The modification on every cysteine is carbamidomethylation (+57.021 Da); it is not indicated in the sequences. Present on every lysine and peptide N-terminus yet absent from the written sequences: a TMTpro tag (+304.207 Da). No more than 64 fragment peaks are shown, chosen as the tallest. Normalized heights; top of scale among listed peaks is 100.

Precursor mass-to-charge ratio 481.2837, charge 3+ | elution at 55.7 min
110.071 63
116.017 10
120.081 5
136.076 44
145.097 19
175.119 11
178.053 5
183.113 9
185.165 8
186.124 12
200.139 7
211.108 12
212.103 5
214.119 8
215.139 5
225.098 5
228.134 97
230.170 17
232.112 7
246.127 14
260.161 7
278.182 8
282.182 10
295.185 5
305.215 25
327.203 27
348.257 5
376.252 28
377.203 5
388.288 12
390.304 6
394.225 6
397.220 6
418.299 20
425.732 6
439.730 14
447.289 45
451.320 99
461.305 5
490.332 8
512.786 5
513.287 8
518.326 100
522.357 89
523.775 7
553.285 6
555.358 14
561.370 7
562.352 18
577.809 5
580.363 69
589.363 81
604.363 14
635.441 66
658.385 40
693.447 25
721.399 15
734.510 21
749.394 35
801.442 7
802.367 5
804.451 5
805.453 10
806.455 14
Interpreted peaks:
451.32 y1 +K
580.36 y2 +E
693.45 y3 +L
376.25 b1 +A
447.29 b2 +A
518.33 b3 +A
589.36 b4 +A
749.39 b5 +C
562.35 y2-H2O
348.26 a1
490.33 a3
561.37 a4
721.40 a5
214.12 int(AAA)
305.22 tag ion
Likeliest peptide: AAAACLEK
Certainty: very strong, 99%
Modified residues: only the fixed ones | Formula: C50[13C]14H110N12[15N]4O18S | Precursor mass error: +2.6 ppm | Cleavages seen: 7 of 7 | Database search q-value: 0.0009 | Order taken from the database: none

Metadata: The study covers Acyrthosiphon pisum and Mus musculus. Sample details: material: tissue membrane protein fraction (pooled TMT mix of six tissues); tmt channels: kidney, heart, brain, liver, brown adipose tissue, white adipose tissue (2 replicates each), tissue mixture; extract: SDC-ACE enriched de-palmitoylated peptides; method: TMTpro labelling, high pH RP fractionation, Orbitrap Exploris 480, HCD; fraction: high pH fraction 05. For digestion, trypsin was used. Dissociation method: HCD.